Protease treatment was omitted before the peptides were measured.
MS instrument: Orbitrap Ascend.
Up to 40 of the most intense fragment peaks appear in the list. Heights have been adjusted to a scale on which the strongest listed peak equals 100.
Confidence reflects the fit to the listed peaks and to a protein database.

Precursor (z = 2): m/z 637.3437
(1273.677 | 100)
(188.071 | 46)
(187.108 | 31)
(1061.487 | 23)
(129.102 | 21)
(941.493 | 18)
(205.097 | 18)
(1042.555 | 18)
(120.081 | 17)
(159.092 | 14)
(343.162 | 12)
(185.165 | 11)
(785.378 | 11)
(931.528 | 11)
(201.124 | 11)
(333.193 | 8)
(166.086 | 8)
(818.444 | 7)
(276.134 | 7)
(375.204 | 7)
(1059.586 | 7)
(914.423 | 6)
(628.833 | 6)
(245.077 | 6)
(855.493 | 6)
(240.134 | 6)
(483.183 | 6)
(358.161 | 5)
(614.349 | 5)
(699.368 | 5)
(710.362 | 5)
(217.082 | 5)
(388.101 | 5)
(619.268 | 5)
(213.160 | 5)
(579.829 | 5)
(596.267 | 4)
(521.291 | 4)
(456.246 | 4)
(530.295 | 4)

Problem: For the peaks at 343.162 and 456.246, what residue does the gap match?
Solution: The interval measures 113.084 and matches leucine or isoleucine (L/I), residue mass 113.084.

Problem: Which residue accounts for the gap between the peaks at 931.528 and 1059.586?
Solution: The peaks are 128.058 apart, matching glutamine (Q) with residue mass 128.059.

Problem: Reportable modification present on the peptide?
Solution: No.

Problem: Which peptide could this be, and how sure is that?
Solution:
1) DVQLKDLEKW - secure, 99%

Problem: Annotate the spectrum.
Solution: 159.092 -> imm W; 187.108 -> a2; 205.097 -> y1; 333.193 -> y2; 343.162 -> b3; 358.161 -> int(DLE); 456.246 -> b4; 521.291 -> y8-H2O++; 530.295 -> y8++; 579.829 -> y9++; 628.833 -> parent-NH3++; 699.368 -> b6; 818.444 -> y6; 931.528 -> y7; 941.493 -> b8; 1042.555 -> y8-NH3; 1059.586 -> y8; 1273.677 -> parent

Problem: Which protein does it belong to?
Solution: Small ribosomal subunit protein uS8 (RPS15A, P62244), residues 80 to 89.

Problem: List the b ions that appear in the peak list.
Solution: b3, b4, b6 and b8.

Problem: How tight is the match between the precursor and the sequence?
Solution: Taking 637.3430 as the calculated m/z, the error equals +1.1 ppm.